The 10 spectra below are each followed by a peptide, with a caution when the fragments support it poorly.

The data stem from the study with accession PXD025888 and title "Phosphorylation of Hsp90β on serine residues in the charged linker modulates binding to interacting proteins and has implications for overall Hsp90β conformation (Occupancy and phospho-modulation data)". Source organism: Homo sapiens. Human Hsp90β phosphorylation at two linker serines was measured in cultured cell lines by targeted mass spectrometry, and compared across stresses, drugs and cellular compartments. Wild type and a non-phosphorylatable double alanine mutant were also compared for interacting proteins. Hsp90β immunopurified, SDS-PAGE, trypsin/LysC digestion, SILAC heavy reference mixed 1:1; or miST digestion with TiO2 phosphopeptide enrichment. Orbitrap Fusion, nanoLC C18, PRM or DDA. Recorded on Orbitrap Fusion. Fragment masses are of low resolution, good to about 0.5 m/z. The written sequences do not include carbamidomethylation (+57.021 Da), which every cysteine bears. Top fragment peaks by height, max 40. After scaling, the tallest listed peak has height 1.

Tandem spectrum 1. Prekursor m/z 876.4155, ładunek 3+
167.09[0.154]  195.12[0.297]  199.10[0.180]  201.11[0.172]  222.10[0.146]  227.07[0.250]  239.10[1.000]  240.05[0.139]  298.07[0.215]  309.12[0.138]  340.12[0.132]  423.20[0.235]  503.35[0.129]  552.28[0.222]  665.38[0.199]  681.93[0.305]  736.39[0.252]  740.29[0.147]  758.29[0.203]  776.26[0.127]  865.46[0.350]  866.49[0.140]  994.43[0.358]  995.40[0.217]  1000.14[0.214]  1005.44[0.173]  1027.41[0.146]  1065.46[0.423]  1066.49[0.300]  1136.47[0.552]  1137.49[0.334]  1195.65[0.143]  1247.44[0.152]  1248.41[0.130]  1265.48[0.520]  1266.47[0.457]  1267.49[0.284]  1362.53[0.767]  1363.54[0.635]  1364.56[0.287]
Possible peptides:
1) THTDSSEK[Label:13C(6)15N(2)]ELEPEAAEEALENGPK[Label:13C(6)15N(2)] 0.99
Source protein: Golgi resident protein GCP60 (ACBD3, Q9H3P7)
Peak annotations: b2 239.10, y3 309.12, b3 340.12, y4 423.20, b9-H2O 2+ 503.35, y5 552.28, y6 665.38, y13 2+ or b12 2+ 681.93, y7 736.39, b7-H2O 740.29, b7 758.29, y8 865.46, y8 iso1 866.49, y9 994.43, y9 iso1 995.40, y18 2+ 1000.14, b9-H2O 1005.44, y10 1065.46, y10 iso1 1066.49, y11 or b10 1136.47, b11-H2O 1247.44, b11-H2O iso1 1248.41, b11 or y12 1265.48, b12 or y13 1362.53

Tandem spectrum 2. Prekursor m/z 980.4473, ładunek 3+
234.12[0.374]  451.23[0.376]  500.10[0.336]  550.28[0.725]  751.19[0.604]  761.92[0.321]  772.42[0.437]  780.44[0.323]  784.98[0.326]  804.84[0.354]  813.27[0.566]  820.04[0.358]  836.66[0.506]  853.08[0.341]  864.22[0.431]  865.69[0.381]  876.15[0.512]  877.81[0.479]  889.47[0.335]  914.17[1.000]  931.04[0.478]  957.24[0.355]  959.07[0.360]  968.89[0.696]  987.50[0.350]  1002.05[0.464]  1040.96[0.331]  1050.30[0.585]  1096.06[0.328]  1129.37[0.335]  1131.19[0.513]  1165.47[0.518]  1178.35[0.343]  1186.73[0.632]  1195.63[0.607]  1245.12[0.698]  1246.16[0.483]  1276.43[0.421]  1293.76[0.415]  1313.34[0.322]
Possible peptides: unassigned

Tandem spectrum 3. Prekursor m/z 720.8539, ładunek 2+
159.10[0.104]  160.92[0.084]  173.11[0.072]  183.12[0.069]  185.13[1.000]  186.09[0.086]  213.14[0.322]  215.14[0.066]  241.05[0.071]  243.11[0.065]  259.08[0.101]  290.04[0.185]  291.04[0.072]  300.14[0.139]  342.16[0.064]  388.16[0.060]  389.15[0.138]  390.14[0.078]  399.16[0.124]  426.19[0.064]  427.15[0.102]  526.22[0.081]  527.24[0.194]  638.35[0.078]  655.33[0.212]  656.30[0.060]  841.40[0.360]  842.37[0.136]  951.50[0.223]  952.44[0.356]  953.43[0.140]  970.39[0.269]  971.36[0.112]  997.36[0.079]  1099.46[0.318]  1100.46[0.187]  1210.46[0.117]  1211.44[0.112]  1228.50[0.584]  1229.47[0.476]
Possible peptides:
1) VIEEEWQQVDR[Label:13C(6)15N(4)] 0.99
Source protein: Lamina-associated polypeptide 2, isoform alpha (TMPO, P42166)
Peak annotations: Imm-W 159.10, y1 or a2 185.13, b2 213.14, y2 300.14, b3 342.16, y3 399.16, y4 527.24, y5-NH3 638.35, y5 655.33, y5 iso1 656.30, y6 841.40, y6 iso1 842.37, y7-H2O 952.44, y7 970.39, y7 iso1 971.36, y8 1099.46, y8 iso1 1100.46, y9-H2O 1210.46, y9-H2O iso1 1211.44, y9 1228.50, y9 iso1 1229.47

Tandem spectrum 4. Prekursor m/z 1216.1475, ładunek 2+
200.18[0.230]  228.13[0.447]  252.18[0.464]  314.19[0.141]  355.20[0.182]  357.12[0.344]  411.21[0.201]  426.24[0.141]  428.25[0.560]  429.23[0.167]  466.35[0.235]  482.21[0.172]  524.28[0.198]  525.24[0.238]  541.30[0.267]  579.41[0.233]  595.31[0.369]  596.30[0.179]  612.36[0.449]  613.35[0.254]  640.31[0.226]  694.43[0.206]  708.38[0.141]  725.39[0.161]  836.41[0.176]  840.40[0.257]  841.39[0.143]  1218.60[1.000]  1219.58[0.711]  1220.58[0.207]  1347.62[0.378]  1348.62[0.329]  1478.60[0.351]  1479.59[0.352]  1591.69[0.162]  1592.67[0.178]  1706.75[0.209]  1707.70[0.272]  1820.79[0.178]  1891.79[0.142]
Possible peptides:
1) NLEALALDLMEPEQAVDLTLPK[Label:13C(6)15N(2)] 0.99
Source protein: X-ray repair cross-complementing protein 6 (XRCC6, P12956)
Peak annotations: a2 200.18, b2 228.13, y2 252.18, b3 357.12, b4-NH3 411.21, b4 428.25, b4 iso1 429.23, y4 466.35, b5-NH3 524.28, b5 541.30, y5 579.41, b6-NH3 595.31, b6-NH3 iso1 596.30, b6 612.36, y6 694.43, b7-NH3 708.38, b7 725.39, b8 840.40, b8 iso1 841.39, y11 1218.60, y11 iso1 1219.58, y12 1347.62, y12 iso1 1348.62, y13 1478.60, y13 iso1 1479.59, y14 1591.69, y14 iso1 1592.67, y15 1706.75, y15 iso1 1707.70

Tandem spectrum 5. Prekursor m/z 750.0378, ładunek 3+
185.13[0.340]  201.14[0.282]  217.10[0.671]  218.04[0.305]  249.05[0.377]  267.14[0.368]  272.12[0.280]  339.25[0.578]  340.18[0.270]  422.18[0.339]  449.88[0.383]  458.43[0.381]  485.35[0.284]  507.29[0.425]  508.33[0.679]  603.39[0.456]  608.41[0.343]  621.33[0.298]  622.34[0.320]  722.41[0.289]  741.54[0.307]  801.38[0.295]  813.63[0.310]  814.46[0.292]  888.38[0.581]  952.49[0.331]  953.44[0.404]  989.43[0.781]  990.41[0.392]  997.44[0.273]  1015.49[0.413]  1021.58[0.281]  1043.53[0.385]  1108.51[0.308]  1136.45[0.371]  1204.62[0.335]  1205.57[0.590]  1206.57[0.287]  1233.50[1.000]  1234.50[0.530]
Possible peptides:
1) EHLQIHTGVPFTSSQQGESR[Label:13C(6)15N(4)] 0.99
Source protein: Zinc finger and BTB domain-containing protein 2 (ZBTB2, Q8N680)
Peak annotations: y1 185.13, y3 2+ 201.14, b2-H2O 249.05, b2 267.14, y2 272.12, b4 or b9 2+ 508.33, b5 621.33, y7 801.38, y8 888.38, y9 989.43, y9 iso1 990.41, b9-H2O 997.44, b9 1015.49, y10 1136.45, y11 1233.50, y11 iso1 1234.50

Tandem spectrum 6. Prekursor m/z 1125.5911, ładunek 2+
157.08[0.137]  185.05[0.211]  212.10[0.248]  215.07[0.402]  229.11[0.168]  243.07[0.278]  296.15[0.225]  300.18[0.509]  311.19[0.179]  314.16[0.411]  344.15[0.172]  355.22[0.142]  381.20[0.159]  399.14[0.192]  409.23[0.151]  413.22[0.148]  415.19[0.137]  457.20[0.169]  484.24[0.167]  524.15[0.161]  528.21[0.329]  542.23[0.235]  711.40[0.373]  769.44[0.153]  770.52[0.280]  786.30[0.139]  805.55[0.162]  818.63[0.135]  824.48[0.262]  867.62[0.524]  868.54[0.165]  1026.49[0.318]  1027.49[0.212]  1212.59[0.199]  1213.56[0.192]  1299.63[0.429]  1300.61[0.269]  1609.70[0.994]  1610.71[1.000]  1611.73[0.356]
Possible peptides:
1) EIAIDVPNVSWSDIGGLESIK[Label:13C(6)15N(2)] 0.99
Source protein: ATPase family gene 2 protein homolog A (AFG2A, Q8NB90)
Peak annotations: a2 215.07, b2 243.07, b3-H2O 296.15, b3 314.16, y3 355.22, a4 399.14, b4-H2O 409.23, y4 484.24, b5-H2O 524.15, b5 542.23, y7 711.40, y15 2+ 805.55, y8 824.48, y10 1026.49, y10 iso1 1027.49, y11 1212.59, y11 iso1 1213.56, y12 1299.63, y12 iso1 1300.61, y15 1609.70, y15 iso1 1610.71

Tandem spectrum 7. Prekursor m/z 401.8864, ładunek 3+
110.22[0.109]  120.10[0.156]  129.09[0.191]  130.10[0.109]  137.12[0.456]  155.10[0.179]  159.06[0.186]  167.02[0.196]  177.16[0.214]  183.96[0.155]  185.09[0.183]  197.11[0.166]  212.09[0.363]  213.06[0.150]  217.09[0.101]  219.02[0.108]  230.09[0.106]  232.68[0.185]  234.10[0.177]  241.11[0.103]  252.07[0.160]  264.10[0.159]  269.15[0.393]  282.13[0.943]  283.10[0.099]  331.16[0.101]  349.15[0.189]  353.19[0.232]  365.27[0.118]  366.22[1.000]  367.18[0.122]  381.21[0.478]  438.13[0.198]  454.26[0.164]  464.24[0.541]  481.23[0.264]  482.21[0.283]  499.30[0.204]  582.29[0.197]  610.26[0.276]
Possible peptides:
1) R[Label:13C(6)15N(4)]DVTQLDPNK[Label:13C(6)15N(2)] 0.99
Source protein: FAS-associated factor 1 (FAF1, Q9UNN5)
Peak annotations: y1-H2O 137.12, y1 155.10, b2-H2O 264.10, y2 269.15, b2 282.13, y3-NH3 349.15, y3 366.22, y3 iso1 367.18, b3 381.21, a4 454.26, b4-H2O or y4-NH3 464.24, y4 481.23, b4 482.21, b5 610.26

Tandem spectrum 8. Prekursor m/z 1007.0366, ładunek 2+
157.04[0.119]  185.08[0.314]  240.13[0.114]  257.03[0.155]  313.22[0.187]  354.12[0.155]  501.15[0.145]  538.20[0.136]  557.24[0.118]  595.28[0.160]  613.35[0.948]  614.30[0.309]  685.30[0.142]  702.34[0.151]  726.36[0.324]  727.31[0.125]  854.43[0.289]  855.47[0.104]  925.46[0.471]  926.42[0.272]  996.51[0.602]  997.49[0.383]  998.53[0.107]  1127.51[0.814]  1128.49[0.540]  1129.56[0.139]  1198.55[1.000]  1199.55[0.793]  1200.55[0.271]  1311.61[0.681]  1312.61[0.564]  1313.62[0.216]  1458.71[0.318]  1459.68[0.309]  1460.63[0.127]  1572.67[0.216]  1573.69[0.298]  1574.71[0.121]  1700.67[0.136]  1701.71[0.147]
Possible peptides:
1) ALQQNFLAMAAQLPMSIR[Label:13C(6)15N(4)] 0.99
Source protein: AT-rich interactive domain-containing protein 3A (ARID3A, Q99856)
Peak annotations: a2 157.04, y1 or b2 185.08, b3 313.22, b5-NH3 538.20, y5-H2O 595.28, y5 613.35, y5 iso1 614.30, b6-NH3 685.30, b6 702.34, y6 726.36, y6 iso1 727.31, y7 854.43, y7 iso1 855.47, y8 925.46, y8 iso1 926.42, y9 996.51, y9 iso1 997.49, y10 1127.51, y10 iso1 1128.49, y11 1198.55, y11 iso1 1199.55, y12 1311.61, y12 iso1 1312.61, y13 1458.71, y13 iso1 1459.68, y14 1572.67, y15 1700.67, y15 iso1 1701.71

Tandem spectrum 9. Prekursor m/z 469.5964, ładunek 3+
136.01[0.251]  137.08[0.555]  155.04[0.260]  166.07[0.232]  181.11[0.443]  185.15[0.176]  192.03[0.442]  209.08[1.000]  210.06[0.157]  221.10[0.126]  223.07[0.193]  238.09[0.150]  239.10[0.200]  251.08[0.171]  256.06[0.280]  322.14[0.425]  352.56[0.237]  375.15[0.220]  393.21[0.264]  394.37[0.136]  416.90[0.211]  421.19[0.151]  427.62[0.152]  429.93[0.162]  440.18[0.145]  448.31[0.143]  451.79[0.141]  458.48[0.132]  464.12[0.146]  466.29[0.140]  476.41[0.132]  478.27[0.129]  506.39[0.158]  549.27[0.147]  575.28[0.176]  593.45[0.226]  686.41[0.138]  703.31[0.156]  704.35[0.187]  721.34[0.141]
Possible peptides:
1) AHLVQHQSIHTK[Label:13C(6)15N(2)] 0.99
Source protein: Zinc finger protein 655 (ZNF655, Q8N720)
Peak annotations: y1-H2O 137.08, y1 155.04, a2 181.11, b2 209.08, y2-NH3 239.10, y2 256.06, b3 322.14, y3 393.21, b4 421.19, y7 2+ 429.93, y4 506.39, b5 549.27, y5-H2O 575.28, y5 593.45, b6 686.41, y6 721.34

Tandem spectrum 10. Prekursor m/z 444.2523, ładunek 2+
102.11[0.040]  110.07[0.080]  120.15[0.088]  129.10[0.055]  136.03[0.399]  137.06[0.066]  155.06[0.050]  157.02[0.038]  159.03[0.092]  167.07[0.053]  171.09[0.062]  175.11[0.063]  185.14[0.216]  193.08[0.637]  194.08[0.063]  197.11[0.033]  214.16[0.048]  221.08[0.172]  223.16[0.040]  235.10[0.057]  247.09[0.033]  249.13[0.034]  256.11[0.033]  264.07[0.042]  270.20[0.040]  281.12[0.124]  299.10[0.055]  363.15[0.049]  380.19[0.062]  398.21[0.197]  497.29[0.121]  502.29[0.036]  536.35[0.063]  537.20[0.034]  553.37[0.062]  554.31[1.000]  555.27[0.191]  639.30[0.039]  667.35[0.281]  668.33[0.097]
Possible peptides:
1) GYIGVVNR[Label:13C(6)15N(4)] 0.99
Peak annotations: Imm-Y 136.03, y1-H2O 167.07, y1 185.14, a2 193.08, b2 221.08, y4 2+ 249.13, y2-H2O 281.12, y2 299.10, a4 363.15, y3-H2O 380.19, y3 398.21, y4 497.29, y5-H2O 536.35, y5 554.31, y5 iso1 555.27, y6 667.35, y6 iso1 668.33